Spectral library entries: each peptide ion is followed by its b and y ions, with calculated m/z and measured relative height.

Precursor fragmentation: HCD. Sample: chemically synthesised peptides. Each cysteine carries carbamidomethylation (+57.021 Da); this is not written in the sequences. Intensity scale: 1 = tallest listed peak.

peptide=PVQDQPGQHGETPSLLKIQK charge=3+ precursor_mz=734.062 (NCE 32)
147.113 0.09 y1; 197.128 0.77 b2; 275.171 0.27 y2; 325.187 0.41 b3; 388.255 0.32 y3; 440.214 0.41 b4; 463.805 0.14 y8(2+); 494.236 0.14 b9(2+);
516.350 0.23 y4; 522.747 0.09 b10(2+); 568.273 0.27 b5; 587.268 0.18 b11(2+); 629.434 0.14 y5; 637.792 0.14 b12(2+); 675.891 0.18 y12(2+); 722.347 0.09 b7;
729.834 0.05 b14(2+); 768.431 0.05 y14(2+); 786.376 0.09 b15(2+); 816.957 1.00 y15(2+); 842.918 0.09 b16(2+); 850.405 0.09 b8; 880.986 0.14 y16(2+); 926.603 0.50 y8;
938.500 0.41 y17(2+); 963.508 0.09 b18(2+); 1002.529 0.55 y18(2+); 1027.651 0.18 y9; 1052.063 0.32 y19(2+); 1156.694 0.05 y10; 1213.715 0.27 y11; 1274.576 0.05 b12;
1350.774 0.09 y12

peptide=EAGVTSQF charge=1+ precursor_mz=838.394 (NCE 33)
166.086 0.08 y1; 201.087 0.17 b2; 258.108 1.00 b3; 294.145 0.76 y2; 357.177 0.53 b4; 381.177 0.28 y3; 458.225 0.36 b5; 482.225 0.30 y4;
545.257 0.13 b6; 673.315 0.09 b7

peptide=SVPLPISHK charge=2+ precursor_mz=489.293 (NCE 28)
147.113 0.02 y1; 187.108 0.15 b2; 284.160 0.03 b3; 291.174 0.11 y5(2+); 371.204 0.04 y3; 396.242 0.78 y7(2+); 484.288 0.01 y4; 581.341 1.00 y5;
694.413 0.07 b7; 791.477 0.67 y7

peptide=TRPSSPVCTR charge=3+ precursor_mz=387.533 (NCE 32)
175.119 0.25 y1; 218.602 0.02 y3(2+); 258.156 0.13 b2; 276.167 0.09 y2; 313.666 0.04 b6(2+); 316.663 0.14 y5(2+); 436.197 1.00 y3; 442.241 0.12 b4;
452.221 0.10 y8(2+); 529.273 0.81 b5; 530.272 0.18 y9(2+); 535.266 0.42 y4; 632.318 0.25 y5; 719.350 0.04 y6; 725.394 0.02 b7; 806.383 0.07 y7

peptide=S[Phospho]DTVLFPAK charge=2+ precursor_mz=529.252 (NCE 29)
147.113 0.26 y1; 218.150 0.09 y2; 283.033 0.04 b2; 315.203 1.00 y3; 384.080 0.10 b3; 462.271 0.53 y4; 483.149 0.05 b4; 575.355 0.74 y5;
674.424 0.24 y6; 775.471 0.09 y7

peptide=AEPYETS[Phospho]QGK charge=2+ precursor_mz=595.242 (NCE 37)
147.113 0.25 y1; 201.087 1.00 b2; 204.134 0.40 y2; 298.140 0.05 b3; 332.193 0.58 y3; 495.202 0.37 y8(2+); 499.191 0.13 y4; 600.239 0.11 y5;
729.281 0.15 y6; 892.345 0.47 y7

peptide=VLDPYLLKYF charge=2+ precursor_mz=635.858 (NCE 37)
166.086 0.66 y1; 213.160 0.88 b2; 328.187 0.43 b3; 329.150 0.48 y2; 457.245 1.00 y3; 472.268 0.33 y7(2+); 570.329 0.40 y4; 588.303 0.04 b5;
683.413 0.33 y5; 701.387 0.07 b6; 846.476 0.18 y6; 943.529 0.28 y7; 1058.556 0.06 y8

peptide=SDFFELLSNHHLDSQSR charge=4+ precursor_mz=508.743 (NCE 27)
175.119 0.03 y1; 203.066 0.45 b2; 262.151 0.02 y2; 350.135 0.11 b3; 394.187 0.07 y10(3+); 421.709 0.06 y7(2+); 431.881 0.08 y11(3+); 469.576 0.11 y12(3+);
477.242 0.14 y4; 490.239 0.13 y8(2+); 497.203 0.03 b4; 512.590 0.14 y13(3+); 547.260 0.13 y9(2+); 561.613 0.49 y14(3+); 590.776 1.00 y10(2+); 592.269 0.14 y5;
610.636 0.73 y15(3+); 626.246 0.09 b5; 647.318 0.90 y11(2+); 648.978 0.18 y16(3+); 703.860 0.85 y12(2+); 705.353 0.18 y6; 739.330 0.05 b6; 768.382 0.99 y13(2+);
841.916 0.37 y14(2+); 842.411 0.40 y7

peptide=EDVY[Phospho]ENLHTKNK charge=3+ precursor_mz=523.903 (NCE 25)
147.113 0.01 y1; 245.077 0.05 b2; 261.156 0.02 y2; 314.182 0.03 y5(2+); 370.724 0.02 y6(2+); 389.251 0.01 y3; 427.746 0.10 y7(2+); 490.298 0.04 y4;
492.267 0.25 y8(2+); 613.782 1.00 y9(2+); 627.357 0.03 y5; 663.316 0.31 y10(2+); 712.298 0.04 b11(2+); 720.830 0.10 y11(2+)

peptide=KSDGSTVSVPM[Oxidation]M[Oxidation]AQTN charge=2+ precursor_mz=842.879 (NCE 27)
133.061 0.04 y1; 234.108 0.14 y2; 331.161 0.02 b3; 362.167 0.05 y3; 433.204 0.01 y4; 475.215 0.03 b5; 553.263 0.02 b11(2+); 576.262 0.04 b6;
580.240 0.03 y5; 626.781 0.02 b12(2+); 662.300 0.04 b13(2+); 675.331 0.26 b7; 726.329 0.05 b14(2+); 762.363 0.10 b8; 776.853 0.08 b15(2+); 824.328 1.00 y7;
861.431 1.00 b9; 923.396 0.05 y8; 958.484 0.02 b10; 1010.428 0.04 y9; 1105.519 0.02 b11; 1252.555 0.02 b12; 1323.592 0.04 b13; 1451.651 0.01 b14

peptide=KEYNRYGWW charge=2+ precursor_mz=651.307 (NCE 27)
205.097 0.42 y1; 258.145 0.06 b2; 391.176 0.10 y2; 421.208 0.04 b3; 549.262 0.44 b8(2+); 691.352 0.09 b5; 767.362 0.05 y5; 881.405 0.19 y6;
911.437 0.13 b7; 1044.469 1.00 y7; 1097.516 0.21 b8; 1173.511 0.84 y8